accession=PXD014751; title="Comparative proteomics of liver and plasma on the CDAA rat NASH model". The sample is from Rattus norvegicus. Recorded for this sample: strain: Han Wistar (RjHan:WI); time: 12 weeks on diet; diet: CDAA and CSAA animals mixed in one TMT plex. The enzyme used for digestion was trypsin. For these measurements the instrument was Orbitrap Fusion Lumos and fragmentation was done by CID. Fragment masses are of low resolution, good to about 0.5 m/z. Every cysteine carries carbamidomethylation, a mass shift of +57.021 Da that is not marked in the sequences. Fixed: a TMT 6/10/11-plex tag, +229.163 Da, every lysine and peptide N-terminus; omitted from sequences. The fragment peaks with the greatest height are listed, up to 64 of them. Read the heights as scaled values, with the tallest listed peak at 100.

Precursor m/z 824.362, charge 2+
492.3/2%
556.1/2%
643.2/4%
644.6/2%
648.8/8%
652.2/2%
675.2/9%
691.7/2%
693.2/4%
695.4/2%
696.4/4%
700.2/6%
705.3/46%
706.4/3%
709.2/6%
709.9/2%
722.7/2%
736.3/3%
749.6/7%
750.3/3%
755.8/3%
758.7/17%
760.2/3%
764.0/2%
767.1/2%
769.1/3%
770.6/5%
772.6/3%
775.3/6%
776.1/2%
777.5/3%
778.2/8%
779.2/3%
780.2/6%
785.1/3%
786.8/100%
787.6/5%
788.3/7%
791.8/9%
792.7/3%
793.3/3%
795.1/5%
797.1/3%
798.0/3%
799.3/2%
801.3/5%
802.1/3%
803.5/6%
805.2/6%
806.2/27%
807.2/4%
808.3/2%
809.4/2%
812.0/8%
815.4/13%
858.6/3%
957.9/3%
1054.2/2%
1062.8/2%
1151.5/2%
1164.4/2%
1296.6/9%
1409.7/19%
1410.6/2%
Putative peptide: VYTEDNDDDLYG - 0.75; or something else - 0.25
Precursor neutral mass: 1646.709 Da
Peak identities:
492.3/2% "b2"
556.1/2% "unknown"
643.2/4% "unknown"
644.6/2% "unknown"
648.8/8% "unknown"
652.2/2% "unknown"
675.2/9% "unknown"
691.7/2% "unknown"
693.2/4% "unknown"
695.4/2% "unknown"
696.4/4% "unknown"
700.2/6% "unknown"
705.3/46% "unknown"
706.4/3% "unknown"
709.2/6% "unknown"
709.9/2% "unknown"
722.7/2% "unknown"
736.3/3% "unknown"
749.6/7% "unknown"
750.3/3% "unknown"
755.8/3% "unknown"
758.7/17% "unknown"
760.2/3% "unknown"
764.0/2% "unknown"
767.1/2% "unknown"
769.1/3% "unknown"
770.6/5% "unknown"
772.6/3% "unknown"
775.3/6% "unknown"
776.1/2% "unknown"
777.5/3% "unknown"
778.2/8% "unknown"
779.2/3% "unknown"
780.2/6% "unknown"
785.1/3% "unknown"
786.8/100% "unknown"
787.6/5% "unknown"
788.3/7% "unknown"
791.8/9% "unknown"
792.7/3% "unknown"
793.3/3% "y7-H2O"
795.1/5% "unknown"
797.1/3% "unknown"
798.0/3% "unknown"
799.3/2% "unknown"
801.3/5% "unknown"
802.1/3% "unknown"
803.5/6% "unknown"
805.2/6% "unknown"
806.2/27% "unknown"
807.2/4% "unknown"
808.3/2% "unknown"
809.4/2% "unknown"
812.0/8% "unknown"
815.4/13% "p-H2O^2"
858.6/3% "unknown"
957.9/3% "unknown"
1054.2/2% "unknown"
1062.8/2% "unknown"
1151.5/2% "unknown"
1164.4/2% "unknown"
1296.6/9% "b9"
1409.7/19% "b10"
1410.6/2% "b10 13C"